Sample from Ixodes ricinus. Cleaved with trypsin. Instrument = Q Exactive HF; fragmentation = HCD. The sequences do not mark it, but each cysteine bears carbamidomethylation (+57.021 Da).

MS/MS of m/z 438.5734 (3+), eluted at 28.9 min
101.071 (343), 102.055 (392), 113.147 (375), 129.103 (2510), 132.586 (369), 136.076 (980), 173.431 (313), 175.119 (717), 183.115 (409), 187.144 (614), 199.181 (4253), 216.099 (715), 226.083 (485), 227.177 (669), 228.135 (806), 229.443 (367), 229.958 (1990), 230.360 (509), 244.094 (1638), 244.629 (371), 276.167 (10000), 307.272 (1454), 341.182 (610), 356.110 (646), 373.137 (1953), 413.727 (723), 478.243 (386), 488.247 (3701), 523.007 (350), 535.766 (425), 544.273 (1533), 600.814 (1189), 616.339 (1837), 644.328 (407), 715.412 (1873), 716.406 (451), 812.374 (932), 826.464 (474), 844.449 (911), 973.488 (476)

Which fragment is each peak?
175.119 = y1; 276.167 = y2; 488.247 = y4; 244.629 = y4^2+; 616.339 = y5; 715.412 = y6; 844.449 = y7; 973.488 = y8; 544.273 = y9^2+; 600.814 = y10^2+; 227.177 = b2; 826.464 = b7; 413.727 = y7-18^2+; 478.243 = y8-18^2+; 535.766 = y9-17^2+; 199.181 = a2; 216.099 = internal NE-28; 226.083 = internal NE-18; 228.135 = internal LN; 244.094 = internal NE; 341.182 = internal KPD; 373.137 = internal NEE; 102.055 = E immonium

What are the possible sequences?
LLNEEVKPDTR (confidence 99%)

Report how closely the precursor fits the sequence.
m/z calculated: 438.5735. Resulting error: -0.2 ppm.

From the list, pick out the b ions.
b2 and b7.

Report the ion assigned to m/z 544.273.
m/z 544.273 is y9^2+: the last 9 residues (NEEVKPDTR), charge 2+.